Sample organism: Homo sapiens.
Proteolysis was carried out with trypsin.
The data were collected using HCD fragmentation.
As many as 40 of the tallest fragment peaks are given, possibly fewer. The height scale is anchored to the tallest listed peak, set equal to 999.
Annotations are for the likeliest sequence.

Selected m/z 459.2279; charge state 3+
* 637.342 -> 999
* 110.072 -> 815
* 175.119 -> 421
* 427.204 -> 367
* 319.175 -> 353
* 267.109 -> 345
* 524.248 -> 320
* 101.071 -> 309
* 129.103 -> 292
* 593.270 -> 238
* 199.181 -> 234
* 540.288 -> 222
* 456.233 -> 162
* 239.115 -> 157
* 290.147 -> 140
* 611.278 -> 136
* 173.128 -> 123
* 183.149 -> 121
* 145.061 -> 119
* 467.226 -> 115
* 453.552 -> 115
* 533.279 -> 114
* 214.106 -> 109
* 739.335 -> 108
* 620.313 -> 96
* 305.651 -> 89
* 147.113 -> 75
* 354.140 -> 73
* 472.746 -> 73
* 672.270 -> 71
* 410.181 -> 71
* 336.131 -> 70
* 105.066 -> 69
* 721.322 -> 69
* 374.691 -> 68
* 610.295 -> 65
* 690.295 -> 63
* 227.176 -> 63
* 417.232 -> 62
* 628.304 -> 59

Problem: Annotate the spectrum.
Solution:
101.071 Imm-Q
110.072 Imm-H
145.061 internal GS
175.119 y1
214.106 y3++
239.115 a2
267.109 b2
290.147 y2
319.175 y5++
336.131 b3-H2O
354.140 b3
374.691 y6-NH3++
410.181 y3-NH3
427.204 y3
453.552 prec-NH3+++
467.226 b4
524.248 b5
540.288 y4
593.270 b6-H2O
611.278 b6
620.313 y5-NH3
637.342 y5
721.322 b7-H2O
739.335 b7

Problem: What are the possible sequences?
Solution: HESLGSQPLHDR
Assignment confidence: 0.99
Other contenders: nothing close

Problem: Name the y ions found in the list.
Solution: y1, y2, y3, y4 and y5.

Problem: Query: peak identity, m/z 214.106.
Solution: The signal at m/z 214.106 is annotated y3++: the last 3 residues (HDR), charge 2+.

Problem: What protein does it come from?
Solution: Zinc finger protein with KRAB and SCAN domains 4 (ZKSCAN4, Q969J2), residues 179 to 190.